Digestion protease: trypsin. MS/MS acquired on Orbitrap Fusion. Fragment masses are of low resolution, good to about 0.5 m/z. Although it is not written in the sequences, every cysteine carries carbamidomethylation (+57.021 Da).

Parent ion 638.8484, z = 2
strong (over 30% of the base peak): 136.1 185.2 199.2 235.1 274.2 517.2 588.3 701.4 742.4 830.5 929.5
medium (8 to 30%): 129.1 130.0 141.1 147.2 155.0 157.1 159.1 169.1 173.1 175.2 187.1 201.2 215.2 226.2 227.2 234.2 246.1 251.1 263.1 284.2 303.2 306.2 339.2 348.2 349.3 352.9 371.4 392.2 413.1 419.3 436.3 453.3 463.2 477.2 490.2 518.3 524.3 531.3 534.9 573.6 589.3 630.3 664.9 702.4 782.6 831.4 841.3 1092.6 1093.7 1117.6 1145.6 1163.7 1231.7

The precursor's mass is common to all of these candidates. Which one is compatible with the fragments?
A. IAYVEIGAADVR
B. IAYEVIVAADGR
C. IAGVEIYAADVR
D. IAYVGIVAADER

Answer: A
Ion types: b and y; matched: 11 for A, 9 for B, 7 for C and 9 for D.

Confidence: confident, 99%
Ion assignments: 136.1 immonium Y | 274.2 y2 | 830.5 y8 | 588.3 y6 | 701.4 y7 | 929.5 y9 | 185.2 b2 | 175.2 y1 | 348.2 b3 | 1092.6 y10 | 157.1 a2 or y1-H2O | 831.4 y8 13C | 419.3 a4 | 531.3 y5 | 589.3 y6 13C | 1163.7 y11 | 702.4 y7 13C | 1093.7 y10 13C